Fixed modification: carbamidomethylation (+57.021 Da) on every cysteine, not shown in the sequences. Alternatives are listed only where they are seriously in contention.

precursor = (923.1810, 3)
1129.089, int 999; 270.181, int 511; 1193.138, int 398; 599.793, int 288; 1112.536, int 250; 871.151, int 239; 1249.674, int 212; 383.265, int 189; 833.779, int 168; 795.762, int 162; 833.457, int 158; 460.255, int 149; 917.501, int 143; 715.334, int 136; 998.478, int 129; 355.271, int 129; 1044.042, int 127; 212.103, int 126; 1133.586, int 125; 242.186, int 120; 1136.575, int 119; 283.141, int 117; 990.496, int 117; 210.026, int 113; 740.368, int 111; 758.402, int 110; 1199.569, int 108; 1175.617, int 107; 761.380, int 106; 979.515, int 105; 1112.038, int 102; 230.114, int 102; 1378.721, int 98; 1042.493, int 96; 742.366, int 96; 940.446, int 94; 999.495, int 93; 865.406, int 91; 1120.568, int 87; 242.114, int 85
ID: GVIIKGLEEITVHNKDEVYQILEK, probability 0.90
Mods: none
Elemental formula: C125H207N31O39
Monoisotopic mass: 2766.5167 Da
Error: +1.6 ppm
Share of listed intensity explained: 53%
Bonds covered: 8 of 23
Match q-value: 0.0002
Source protein: Kinesin-like protein KIF11 (KIF11, P52732)
Residues: 193-216
Organism: Homo sapiens
Observed mass: 2766.521 Da
Peaks accounted for: 1136.575 -> y9, 1378.721 -> y11 +NK, 979.515 -> y16^2, 1044.042 -> y17^2 +E, 1129.089 -> y19^2 +GL, 1193.138 -> y20^2 +K, 1249.674 -> y21^2 +I, 833.457 -> y21^3, 871.151 -> y22^3 +I, 270.181 -> b3 +GVI, 383.265 -> b4 +I, 1120.568 -> y19-17^2, 242.186 -> a3, 355.271 -> a4, 917.501 -> precursor-17^3

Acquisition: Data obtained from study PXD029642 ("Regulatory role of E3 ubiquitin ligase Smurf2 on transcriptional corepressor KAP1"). The origin of the sample is Homo sapiens. Experimental condition: strain: HEK293T; material: cells; genotype: FLAG-KAP1 overexpression. The digest was prepared with trypsin. Setup: Q Exactive, HCD.